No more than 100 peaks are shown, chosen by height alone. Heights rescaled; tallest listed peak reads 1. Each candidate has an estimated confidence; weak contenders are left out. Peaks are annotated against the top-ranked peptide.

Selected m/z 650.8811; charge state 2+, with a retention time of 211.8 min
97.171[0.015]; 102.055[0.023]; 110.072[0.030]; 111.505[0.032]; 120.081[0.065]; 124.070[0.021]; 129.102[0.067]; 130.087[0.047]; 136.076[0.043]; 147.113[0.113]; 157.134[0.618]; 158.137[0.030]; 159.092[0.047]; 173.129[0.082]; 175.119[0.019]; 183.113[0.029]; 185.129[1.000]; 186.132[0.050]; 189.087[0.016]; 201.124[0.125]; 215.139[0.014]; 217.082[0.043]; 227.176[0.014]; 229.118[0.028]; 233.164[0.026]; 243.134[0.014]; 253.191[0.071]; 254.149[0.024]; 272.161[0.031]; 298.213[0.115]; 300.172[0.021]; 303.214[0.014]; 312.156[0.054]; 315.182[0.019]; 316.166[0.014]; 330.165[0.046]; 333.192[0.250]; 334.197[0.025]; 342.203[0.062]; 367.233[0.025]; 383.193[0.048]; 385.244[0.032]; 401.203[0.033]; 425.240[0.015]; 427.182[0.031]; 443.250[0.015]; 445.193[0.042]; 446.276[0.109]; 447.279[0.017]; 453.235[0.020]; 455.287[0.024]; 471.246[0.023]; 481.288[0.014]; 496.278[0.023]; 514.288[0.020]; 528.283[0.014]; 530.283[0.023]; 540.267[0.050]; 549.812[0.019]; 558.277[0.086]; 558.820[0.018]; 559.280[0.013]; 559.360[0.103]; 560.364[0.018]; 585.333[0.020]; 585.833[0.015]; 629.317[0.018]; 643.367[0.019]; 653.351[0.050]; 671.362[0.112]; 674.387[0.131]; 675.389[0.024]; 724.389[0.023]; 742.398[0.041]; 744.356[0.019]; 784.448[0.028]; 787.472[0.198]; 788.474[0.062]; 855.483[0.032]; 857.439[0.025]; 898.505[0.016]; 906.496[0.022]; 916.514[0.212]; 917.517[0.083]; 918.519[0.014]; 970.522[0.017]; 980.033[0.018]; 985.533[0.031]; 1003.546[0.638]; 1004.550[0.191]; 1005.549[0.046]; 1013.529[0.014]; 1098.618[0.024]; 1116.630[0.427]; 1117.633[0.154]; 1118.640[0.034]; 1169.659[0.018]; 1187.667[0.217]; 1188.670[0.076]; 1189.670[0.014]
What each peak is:
- y1, 147.11
- y2, 333.19
- y3, 446.28
- y4, 559.36
- y5, 674.39
- y6, 787.47
- y7, 916.51
- y8, 1003.55
- y9, 1116.63
- y9++, 558.82
- y10, 1187.67
- b2, 185.13
- b3, 298.21
- b4, 385.24
- b5, 514.29
- b7, 742.40
- b8, 855.48
- y1-H2O, 129.10
- y1-NH3, 130.09
- y2-H2O, 315.18
- y2-NH3, 316.17
- y7-H2O, 898.51
- y8-H2O, 985.53
- y9-H2O, 1098.62
- y9-H2O++, 549.81
- y10-H2O, 1169.66
- y10-H2O++, 585.33
- b4-H2O, 367.23
- b5-H2O, 496.28
- b7-H2O, 724.39
- a2, 157.13
- int(LS-CO), 173.13
- int(LS-H2O), 183.11
- int(SE-CO), 189.09
- int(LS), 201.12
- int(EI-CO), 215.14
- int(SE), 217.08
- int(LL), 227.18
- int(ID), 229.12
- int(EI), 243.13
- int(ALS-H2O), 254.15
- int(ALS), 272.16
- int(LW), 300.17
- int(LSE-H2O), 312.16
- int(LSE), 330.17
- int(IDL), 342.20
- int(ALSE), 401.20
- int(LSEI), 443.25
- int(SEID), 445.19
- int(IDLL), 455.29
- int(EIDL), 471.25
- int(DLLW), 528.28
- imm E, 102.06
- imm W, 159.09
- a2 isotope, 158.14
- b2 isotope, 186.13
- y2 isotope, 334.20
- y3 isotope, 447.28
- y4 isotope, 560.36
- y10-H2O++ isotope, 585.83
- y5 isotope, 675.39
- y6 isotope, 788.47
- y7 isotope, 917.52
- y7 2nd isotope, 918.52
- y8 isotope, 1004.55
- y8 2nd isotope, 1005.55
- y9 isotope, 1117.63
- y9 2nd isotope, 1118.64
- y10 isotope, 1188.67
- y10 2nd isotope, 1189.67
Top hit: IALSEIDLLWK
Posterior probability: 99%
Also possible: -
Elemental formula: C62H101N13O17
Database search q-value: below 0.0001
Observed mass: 1299.748 Da
Order taken from the database: none

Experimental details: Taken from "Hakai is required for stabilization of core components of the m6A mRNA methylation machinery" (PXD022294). Taxon: Drosophila melanogaster. Conditions of this sample: strain: S2R+; material: cells; genotype: control knockdown (lacZ dsRNA). The proteins were cleaved with trypsin. These are HCD spectra acquired on Q Exactive Plus.